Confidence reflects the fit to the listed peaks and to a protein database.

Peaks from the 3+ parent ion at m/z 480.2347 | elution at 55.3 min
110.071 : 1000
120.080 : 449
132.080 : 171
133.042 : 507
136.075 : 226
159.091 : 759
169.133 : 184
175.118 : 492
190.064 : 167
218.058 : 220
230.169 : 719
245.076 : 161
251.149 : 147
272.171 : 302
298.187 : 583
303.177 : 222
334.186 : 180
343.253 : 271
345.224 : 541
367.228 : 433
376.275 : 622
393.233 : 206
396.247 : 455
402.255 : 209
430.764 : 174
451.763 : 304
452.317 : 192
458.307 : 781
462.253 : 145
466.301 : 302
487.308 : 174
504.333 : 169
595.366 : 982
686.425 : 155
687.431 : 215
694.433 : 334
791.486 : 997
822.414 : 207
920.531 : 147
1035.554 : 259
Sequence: C[Carbamidomethyl]GWDEPVHIAVR
Estimated probability: 99%
Modifications: carbamidomethylation on C1; Elemental formula: C63H95N19O18S; Calculated monoisotopic mass: 1437.6823 Da; Bonds covered: 9 of 11; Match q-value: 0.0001; Protein match: Acyl-CoA thioesterase 2 (LOC101092274, A0ABI8A1C5); Protein's organism: Felis catus; Observed mass: 1437.682 Da; Residues whose order the peaks leave open: C1-G2, A10-V11
Annotated peaks: 110.07 [imm. H], 791.49 [y7], 595.37 [y5], 458.31 [y4], 159.09 [imm. W], 298.19 [y5^2], 345.22 [y3], 133.04 [a1], 175.12 [y1], 396.25 [y7^2], 694.43 [y6], 451.76 [y8-H2O^2], 1035.55 [y9], 218.06 [b2], 334.19 [internal-PVH], 190.06 [a2], 245.08 [internal-DE], 920.53 [y8], 251.15 [internal-HI]

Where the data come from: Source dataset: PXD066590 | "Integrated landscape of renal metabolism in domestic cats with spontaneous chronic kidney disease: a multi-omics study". Organism(s): Felis catus. Sample conditions: material: kidney cortex. Digestion protease: trypsin. Source instrument: Orbitrap Fusion Lumos.